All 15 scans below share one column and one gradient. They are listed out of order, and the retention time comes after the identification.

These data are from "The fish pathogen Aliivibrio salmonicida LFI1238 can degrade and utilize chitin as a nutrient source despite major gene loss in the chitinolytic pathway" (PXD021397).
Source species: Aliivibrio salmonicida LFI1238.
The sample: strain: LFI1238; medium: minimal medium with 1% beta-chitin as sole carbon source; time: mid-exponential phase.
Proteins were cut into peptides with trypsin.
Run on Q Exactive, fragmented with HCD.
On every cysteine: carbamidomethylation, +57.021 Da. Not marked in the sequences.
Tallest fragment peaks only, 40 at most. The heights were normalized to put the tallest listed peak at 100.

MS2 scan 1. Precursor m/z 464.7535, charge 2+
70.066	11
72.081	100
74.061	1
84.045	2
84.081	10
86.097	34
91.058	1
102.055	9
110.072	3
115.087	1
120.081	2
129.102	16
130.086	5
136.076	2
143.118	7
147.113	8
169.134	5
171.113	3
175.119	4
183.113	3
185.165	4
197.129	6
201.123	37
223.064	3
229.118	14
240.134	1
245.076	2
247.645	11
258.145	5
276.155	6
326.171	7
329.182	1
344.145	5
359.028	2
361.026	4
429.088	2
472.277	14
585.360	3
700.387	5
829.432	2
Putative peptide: VEDLPVEK
Posterior probability: 99%
Assignments: 147.113 (y1) | 276.155 (y2) | 472.277 (y4) | 585.360 (y5) | 700.387 (y6) | 829.432 (y7) | 229.118 (b2) | 344.145 (b3) | 129.102 (y1-H2O) | 130.086 (y1-NH3) | 258.145 (y2-H2O) | 201.123 (a2) | 169.134 (int(PV-CO)) | 197.129 (int(PV)) | 245.076 (int(ED)) | 326.171 (int(DLP)) | 70.066 (imm P) | 72.081 (imm V) | 84.045 (imm E-H2O) | 84.081 (imm K-NH3) | 86.097 (imm L/I) | 102.055 (imm E)
RT (min): 17.4

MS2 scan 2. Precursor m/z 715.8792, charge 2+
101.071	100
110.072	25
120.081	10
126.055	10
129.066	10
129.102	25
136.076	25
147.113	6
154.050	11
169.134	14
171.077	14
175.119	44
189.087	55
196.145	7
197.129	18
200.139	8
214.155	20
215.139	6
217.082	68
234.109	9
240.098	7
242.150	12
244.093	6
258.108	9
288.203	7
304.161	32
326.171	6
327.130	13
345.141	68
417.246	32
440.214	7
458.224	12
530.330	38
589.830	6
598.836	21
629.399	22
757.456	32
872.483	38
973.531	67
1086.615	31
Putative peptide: SEQLTDQVLIER
Posterior probability: 99%
Assignments: 175.119 (y1) | 304.161 (y2) | 417.246 (y3) | 530.330 (y4) | 629.399 (y5) | 757.456 (y6) | 872.483 (y7) | 973.531 (y8) | 1086.615 (y9) | 217.082 (b2) | 345.141 (b3) | 458.224 (b4) | 598.836 (y10-H2O++) | 327.130 (b3-H2O) | 440.214 (b4-H2O) | 189.087 (a2) | 197.129 (int(LT-H2O)) | 214.155 (int(QL-CO)) | 215.139 (int(LT)) | 240.098 (int(EQ-H2O)) | 242.150 (int(QL)) | 244.093 (int(DQ)) | 258.108 (int(EQ)) | 101.071 (imm Q)
RT (min): 29.8

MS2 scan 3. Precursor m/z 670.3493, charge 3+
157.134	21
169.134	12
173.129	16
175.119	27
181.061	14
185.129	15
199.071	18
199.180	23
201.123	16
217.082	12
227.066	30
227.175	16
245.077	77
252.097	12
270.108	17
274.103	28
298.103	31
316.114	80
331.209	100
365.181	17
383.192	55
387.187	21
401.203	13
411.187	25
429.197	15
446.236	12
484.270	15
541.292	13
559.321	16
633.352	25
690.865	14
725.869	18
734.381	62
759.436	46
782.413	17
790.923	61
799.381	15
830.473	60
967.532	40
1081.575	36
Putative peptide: EDAIISDALNHASIIDGVR
Posterior probability: 99%
Assignments: 175.119 (y1) | 331.209 (y3) | 446.236 (y4) | 559.321 (y5) | 759.436 (y7) | 830.473 (y8) | 967.532 (y9) | 484.270 (y9++) | 1081.575 (y10) | 541.292 (y10++) | 633.352 (y12++) | 690.865 (y13++) | 734.381 (y14++) | 790.923 (y15++) | 245.077 (b2) | 316.114 (b3) | 429.197 (b4) | 725.869 (b14++) | 227.066 (b2-H2O) | 298.103 (b3-H2O) | 411.187 (b4-H2O) | 217.082 (a2) | 401.203 (a4) | 157.134 (int(AI-CO)) | 173.129 (int(IS-CO)) | 185.129 (int(AI)) | 199.180 (int(II-CO)) | 201.123 (int(IS)) | 227.175 (int(II)) | 274.103 (int(SDA)) | 387.187 (int(ISDA))
RT (min): 45.6

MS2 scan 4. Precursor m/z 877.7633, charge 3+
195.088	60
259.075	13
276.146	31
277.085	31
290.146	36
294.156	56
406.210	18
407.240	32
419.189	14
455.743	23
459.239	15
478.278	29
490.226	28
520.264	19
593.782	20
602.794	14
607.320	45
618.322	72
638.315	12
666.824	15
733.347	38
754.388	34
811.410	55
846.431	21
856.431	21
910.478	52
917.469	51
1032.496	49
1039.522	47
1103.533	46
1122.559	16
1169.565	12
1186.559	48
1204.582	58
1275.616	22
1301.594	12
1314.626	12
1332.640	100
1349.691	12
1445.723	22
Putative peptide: HGVLAEFGVEM(ox)IGATADAIDKAEDR
Posterior probability: 99%
Assignments: 290.146 (y2) | 419.189 (y3) | 490.226 (y4) | 618.322 (y5) | 733.347 (y6) | 846.431 (y7) | 917.469 (y8) | 459.239 (y8++) | 1032.496 (y9) | 1103.533 (y10) | 1204.582 (y11) | 602.794 (y11++) | 1275.616 (y12) | 638.315 (y12++) | 1332.640 (y13) | 666.824 (y13++) | 1445.723 (y14) | 1169.565 (y22++) | 195.088 (b2) | 294.156 (b3) | 407.240 (b4) | 478.278 (b5) | 607.320 (b6) | 754.388 (b7) | 811.410 (b8) | 406.210 (b8++) | 910.478 (b9) | 455.743 (b9++) | 1039.522 (b10) | 520.264 (b10++) | 1186.559 (b11) | 593.782 (b11++) | 1314.626 (y13-H2O) | 276.146 (b3-H2O) | 1122.559 (b11-CH4SO) | 856.431 (parent-CH4SO+++) | 259.075 (int(EM(ox)-H2O)) | 277.085 (int(EM(ox)))
RT (min): 40.9

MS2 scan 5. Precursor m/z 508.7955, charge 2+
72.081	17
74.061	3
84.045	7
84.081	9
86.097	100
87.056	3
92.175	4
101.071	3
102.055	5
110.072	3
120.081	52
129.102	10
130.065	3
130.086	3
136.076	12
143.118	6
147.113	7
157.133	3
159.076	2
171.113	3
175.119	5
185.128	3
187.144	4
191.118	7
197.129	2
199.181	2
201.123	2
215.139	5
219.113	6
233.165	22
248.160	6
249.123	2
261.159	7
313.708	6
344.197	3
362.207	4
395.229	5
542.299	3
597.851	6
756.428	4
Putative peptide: LFTLFFTK
Posterior probability: 99%
Assignments: 147.113 (y1) | 248.160 (y2) | 395.229 (y3) | 542.299 (y4) | 756.428 (y6) | 261.159 (b2) | 362.207 (b3) | 129.102 (y1-H2O) | 130.086 (y1-NH3) | 344.197 (b3-H2O) | 233.165 (a2) | 187.144 (int(TL-CO)) | 197.129 (int(TL-H2O)) | 215.139 (int(TL)) | 249.123 (int(FT)) | 74.061 (imm T) | 84.081 (imm K-NH3) | 86.097 (imm L/I) | 120.081 (imm F)
RT (min): 50.1

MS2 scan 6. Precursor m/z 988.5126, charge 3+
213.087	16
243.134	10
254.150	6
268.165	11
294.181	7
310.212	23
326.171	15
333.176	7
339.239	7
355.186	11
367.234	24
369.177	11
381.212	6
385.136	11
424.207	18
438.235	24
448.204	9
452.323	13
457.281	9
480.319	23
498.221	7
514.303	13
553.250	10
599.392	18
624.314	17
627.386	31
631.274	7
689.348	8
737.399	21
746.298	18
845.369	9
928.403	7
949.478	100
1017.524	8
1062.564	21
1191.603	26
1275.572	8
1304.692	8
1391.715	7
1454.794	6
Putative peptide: GLPVLFPVGDFDDVTSIEIPDLWGSFK
Posterior probability: 99%
Assignments: 294.181 (y2) | 381.212 (y3) | 438.235 (y4) | 624.314 (y5) | 737.399 (y6) | 949.478 (y8) | 1062.564 (y9) | 1191.603 (y10) | 1304.692 (y11) | 1391.715 (y12) | 268.165 (b3) | 367.234 (b4) | 480.319 (b5) | 627.386 (b6) | 339.239 (a4) | 452.323 (a5) | 599.392 (a6) | 213.087 (int(PD)) | 243.134 (int(IE)) | 254.150 (int(PVG)) | 310.212 (int(LPV)) | 326.171 (int(IPD)) | 369.177 (int(PVGD)) | 457.281 (int(PVLF)) | 631.274 (int(PVGDFD))
RT (min): 78.1

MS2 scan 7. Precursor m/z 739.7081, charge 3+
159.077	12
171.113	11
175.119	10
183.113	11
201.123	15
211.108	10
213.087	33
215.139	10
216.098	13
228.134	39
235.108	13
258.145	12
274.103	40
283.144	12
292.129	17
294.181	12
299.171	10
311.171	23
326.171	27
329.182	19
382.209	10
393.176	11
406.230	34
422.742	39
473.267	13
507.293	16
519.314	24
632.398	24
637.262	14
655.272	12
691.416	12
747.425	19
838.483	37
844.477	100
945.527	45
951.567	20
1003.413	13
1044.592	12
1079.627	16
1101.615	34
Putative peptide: TGDFYAYQGLGVTPDILSTAK
Posterior probability: 99%
Assignments: 406.230 (y4) | 519.314 (y5) | 632.398 (y6) | 747.425 (y7) | 844.477 (y8) | 422.742 (y8++) | 945.527 (y9) | 473.267 (y9++) | 1044.592 (y10) | 1101.615 (y11) | 159.077 (b2) | 274.103 (b3) | 655.272 (b6) | 1003.413 (b9) | 201.123 (y2-NH3) | 637.262 (b6-H2O) | 171.113 (int(GL)) | 213.087 (int(PD)) | 228.134 (int(GLG)) | 235.108 (int(YA)) | 258.145 (int(GVT)) | 292.129 (int(YQ)) | 299.171 (int(QGL)) | 326.171 (int(PDI))
RT (min): 51.9

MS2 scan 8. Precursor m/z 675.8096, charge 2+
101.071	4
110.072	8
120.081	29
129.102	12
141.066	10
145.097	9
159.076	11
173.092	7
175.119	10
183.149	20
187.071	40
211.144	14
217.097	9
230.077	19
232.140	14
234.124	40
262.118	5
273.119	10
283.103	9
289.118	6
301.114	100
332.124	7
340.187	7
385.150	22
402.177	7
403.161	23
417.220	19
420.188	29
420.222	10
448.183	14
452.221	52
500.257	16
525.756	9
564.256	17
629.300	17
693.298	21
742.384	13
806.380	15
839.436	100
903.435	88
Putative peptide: ADNFPLEM(ox)GQGR
Posterior probability: 99%
Assignments: 175.119 (y1) | 232.140 (y2) | 417.220 (y4) | 564.256 (y5) | 693.298 (y6) | 806.380 (y7) | 903.435 (y8) | 452.221 (y8++) | 525.756 (y9++) | 187.071 (b2) | 301.114 (b3) | 448.183 (b4) | 500.257 (y5-CH4SO) | 629.300 (y6-CH4SO) | 742.384 (y7-CH4SO) | 839.436 (y8-CH4SO) | 420.222 (y8-CH4SO++) | 283.103 (b3-H2O) | 159.076 (a2) | 273.119 (a3) | 420.188 (a4) | 183.149 (int(PL-CO)) | 211.144 (int(PL)) | 230.077 (int(DN)) | 234.124 (int(NF-CO)) | 262.118 (int(NF)) | 340.187 (int(PLE)) | 101.071 (imm Q) | 120.081 (imm F)
RT (min): 22.2

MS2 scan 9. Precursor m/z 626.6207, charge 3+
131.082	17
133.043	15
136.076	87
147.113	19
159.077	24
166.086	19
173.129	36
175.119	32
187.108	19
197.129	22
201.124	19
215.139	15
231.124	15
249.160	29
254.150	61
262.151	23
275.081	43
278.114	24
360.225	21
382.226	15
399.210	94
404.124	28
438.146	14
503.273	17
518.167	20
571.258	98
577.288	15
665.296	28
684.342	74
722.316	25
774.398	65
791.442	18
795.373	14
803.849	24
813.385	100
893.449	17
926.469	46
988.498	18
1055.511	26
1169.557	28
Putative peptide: ASIYNCNEIELGDHSR
Posterior probability: 99%
Assignments: 175.119 (y1) | 262.151 (y2) | 399.210 (y3) | 571.258 (y5) | 684.342 (y6) | 813.385 (y7) | 926.469 (y8) | 1055.511 (y9) | 1169.557 (y10) | 665.296 (y11++) | 722.316 (y12++) | 803.849 (y13++) | 159.077 (b2) | 795.373 (y7-H2O) | 254.150 (b3-H2O) | 131.082 (a2) | 173.129 (int(SI-CO)) | 201.124 (int(SI)) | 275.081 (int(NC)) | 278.114 (int(YN)) | 404.124 (int(CNE)) | 438.146 (int(YNC)) | 518.167 (int(NCNE)) | 133.043 (imm C(cam)) | 136.076 (imm Y)
RT (min): 23.0

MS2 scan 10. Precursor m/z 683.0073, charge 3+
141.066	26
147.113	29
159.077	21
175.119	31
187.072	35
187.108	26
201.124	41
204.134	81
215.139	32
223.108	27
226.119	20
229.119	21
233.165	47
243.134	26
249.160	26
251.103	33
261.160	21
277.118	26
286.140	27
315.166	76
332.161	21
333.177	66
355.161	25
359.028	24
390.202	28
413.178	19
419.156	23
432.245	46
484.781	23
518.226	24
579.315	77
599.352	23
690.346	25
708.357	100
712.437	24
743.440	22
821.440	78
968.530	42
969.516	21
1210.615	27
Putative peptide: ADVSYISTGGGAFLEFVEGK
Posterior probability: 99%
Assignments: 147.113 (y1) | 204.134 (y2) | 333.177 (y3) | 432.245 (y4) | 579.315 (y5) | 708.357 (y6) | 821.440 (y7) | 1210.615 (y12) | 187.072 (b2) | 286.140 (b3) | 187.108 (y2-NH3) | 315.166 (y3-H2O) | 690.346 (y6-H2O) | 355.161 (b4-H2O) | 518.226 (b5-H2O) | 159.077 (a2) | 201.124 (int(IS)) | 215.139 (int(LE-CO)) | 223.108 (int(SY-CO)) | 229.119 (int(VE)) | 233.165 (int(FL-CO)) | 243.134 (int(LE)) | 251.103 (int(SY)) | 261.160 (int(FL)) | 277.118 (int(EF)) | 390.202 (int(FLE))
RT (min): 56.7

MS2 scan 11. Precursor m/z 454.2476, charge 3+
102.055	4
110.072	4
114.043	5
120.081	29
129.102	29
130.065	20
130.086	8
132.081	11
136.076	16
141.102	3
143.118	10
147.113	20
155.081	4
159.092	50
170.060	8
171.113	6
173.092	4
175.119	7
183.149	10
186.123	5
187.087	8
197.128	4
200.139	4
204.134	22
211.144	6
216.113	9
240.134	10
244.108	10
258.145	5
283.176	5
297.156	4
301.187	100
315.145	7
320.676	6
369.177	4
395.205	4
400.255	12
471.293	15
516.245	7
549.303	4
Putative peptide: EKEFLGWAVPGK
Posterior probability: 99%
Assignments: 147.113 (y1) | 204.134 (y2) | 301.187 (y3) | 400.255 (y4) | 471.293 (y5) | 258.145 (b2) | 129.102 (y1-H2O) | 130.086 (y1-NH3) | 186.123 (y2-H2O) | 283.176 (y3-H2O) | 320.676 (y6-NH3++) | 240.134 (b2-H2O) | 369.177 (b3-H2O) | 516.245 (b4-H2O) | 102.055 (a1) | 143.118 (int(LG-CO)) | 155.081 (int(PG)) | 171.113 (int(LG)) | 197.128 (int(VP)) | 216.113 (int(GW-CO)) | 244.108 (int(GW)) | 315.145 (int(GWA)) | 120.081 (imm F) | 159.092 (imm W)
RT (min): 33.5

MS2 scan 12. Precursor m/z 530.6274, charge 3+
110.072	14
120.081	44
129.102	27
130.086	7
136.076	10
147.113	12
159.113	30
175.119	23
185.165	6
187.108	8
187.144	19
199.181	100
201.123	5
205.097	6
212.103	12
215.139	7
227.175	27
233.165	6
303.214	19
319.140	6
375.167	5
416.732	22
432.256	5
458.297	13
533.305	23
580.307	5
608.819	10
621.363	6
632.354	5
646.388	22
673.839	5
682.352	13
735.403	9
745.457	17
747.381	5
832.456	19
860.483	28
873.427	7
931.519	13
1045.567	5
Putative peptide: LLFGNNADVITEKR
Posterior probability: 99%
Assignments: 175.119 (y1) | 303.214 (y2) | 432.256 (y3) | 533.305 (y4) | 646.388 (y5) | 745.457 (y6) | 860.483 (y7) | 931.519 (y8) | 1045.567 (y9) | 580.307 (y10++) | 608.819 (y11++) | 682.352 (y12++) | 227.175 (b2) | 673.839 (y12-NH3++) | 199.181 (a2) | 187.144 (int(IT-CO)) | 205.097 (int(FG)) | 215.139 (int(IT)) | 319.140 (int(FGN)) | 120.081 (imm F)
Likely also present: LIPNYPTLK (2+, m/z 529.82): 147.113 (y1) | 458.297 (y4) | 621.363 (y5) | 735.403 (y6) | 832.456 (y7)
RT (min): 28.9

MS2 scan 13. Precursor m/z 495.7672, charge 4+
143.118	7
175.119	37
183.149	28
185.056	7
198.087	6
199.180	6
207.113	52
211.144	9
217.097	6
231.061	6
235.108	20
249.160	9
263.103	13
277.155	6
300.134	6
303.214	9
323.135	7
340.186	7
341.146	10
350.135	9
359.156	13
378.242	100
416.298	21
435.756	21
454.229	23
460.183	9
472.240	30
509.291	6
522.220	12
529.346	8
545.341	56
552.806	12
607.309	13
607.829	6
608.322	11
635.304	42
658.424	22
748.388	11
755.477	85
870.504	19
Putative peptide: DDKIYLQSFDPIELKR
Posterior probability: 99%
Assignments: 175.119 (y1) | 303.214 (y2) | 416.298 (y3) | 545.341 (y4) | 658.424 (y5) | 755.477 (y6) | 378.242 (y6++) | 870.504 (y7) | 435.756 (y7++) | 509.291 (y8++) | 552.806 (y9++) | 231.061 (b2) | 359.156 (b3) | 472.240 (b4) | 635.304 (b5) | 748.388 (b6) | 607.829 (y10-H2O++) | 608.322 (y10-NH3++) | 341.146 (b3-H2O) | 454.229 (b4-H2O) | 607.309 (a5) | 183.149 (int(PI-CO)) | 207.113 (int(SF-CO)) | 211.144 (int(PI)) | 217.097 (int(SF-H2O)) | 235.108 (int(SF)) | 249.160 (int(IY-CO)) | 263.103 (int(FD)) | 277.155 (int(IY)) | 340.186 (int(PIE)) | 350.135 (int(SFD))
RT (min): 39.0

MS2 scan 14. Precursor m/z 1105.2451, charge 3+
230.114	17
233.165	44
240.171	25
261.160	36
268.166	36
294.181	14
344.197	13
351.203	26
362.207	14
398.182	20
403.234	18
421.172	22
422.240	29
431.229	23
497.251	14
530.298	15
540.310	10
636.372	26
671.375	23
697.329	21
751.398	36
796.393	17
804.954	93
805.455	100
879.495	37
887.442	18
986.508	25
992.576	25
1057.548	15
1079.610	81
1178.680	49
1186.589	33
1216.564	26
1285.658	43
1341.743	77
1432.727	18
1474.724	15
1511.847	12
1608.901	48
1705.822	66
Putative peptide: FLTQPYHVAEVFTGDPGIYVSLKDTLAGFK
Posterior probability: 99%
Assignments: 294.181 (y2) | 351.203 (y3) | 422.240 (y4) | 268.166 (y5++) | 636.372 (y6) | 751.398 (y7) | 879.495 (y8) | 992.576 (y9) | 1079.610 (y10) | 540.310 (y10++) | 1178.680 (y11) | 1341.743 (y12) | 671.375 (y12++) | 1511.847 (y14) | 1608.901 (y15) | 804.954 (y15++) | 261.160 (b2) | 362.207 (b3) | 887.442 (b7) | 986.508 (b8) | 1057.548 (b9) | 1186.589 (b10) | 1285.658 (b11) | 1432.727 (b12) | 1705.822 (b15) | 344.197 (b3-H2O) | 233.165 (a2) | 230.114 (int(TQ)) | 398.182 (int(PYH)) | 421.172 (int(FTGD)) | 431.229 (int(PGIY)) | 497.251 (int(PYHV)) | 530.298 (int(PGIYV)) | 697.329 (int(PYHVAE)) | 805.455 (y15++ isotope)
RT (min): 56.6

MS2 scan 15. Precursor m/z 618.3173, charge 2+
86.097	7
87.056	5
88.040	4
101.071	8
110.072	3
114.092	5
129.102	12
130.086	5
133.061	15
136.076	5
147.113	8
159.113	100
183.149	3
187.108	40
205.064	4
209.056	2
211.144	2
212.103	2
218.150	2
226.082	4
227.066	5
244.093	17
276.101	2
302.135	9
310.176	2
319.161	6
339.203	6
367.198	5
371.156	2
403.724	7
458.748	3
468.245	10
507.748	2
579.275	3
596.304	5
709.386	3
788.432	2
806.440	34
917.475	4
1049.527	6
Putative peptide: SVDQPLQTGYK
Posterior probability: 99%
Assignments: 147.113 (y1) | 310.176 (y2) | 367.198 (y3) | 468.245 (y4) | 596.304 (y5) | 709.386 (y6) | 806.440 (y7) | 403.724 (y7++) | 1049.527 (y9) | 187.108 (b2) | 302.135 (b3) | 129.102 (y1-H2O) | 130.086 (y1-NH3) | 579.275 (y5-NH3) | 788.432 (y7-H2O) | 917.475 (y8-NH3) | 458.748 (y8-H2O++) | 159.113 (a2) | 183.149 (int(PL-CO)) | 211.144 (int(PL)) | 244.093 (int(DQ)) | 339.203 (int(QPL)) | 86.097 (imm L/I) | 88.040 (imm D) | 101.071 (imm Q) | 136.076 (imm Y)
RT (min): 18.0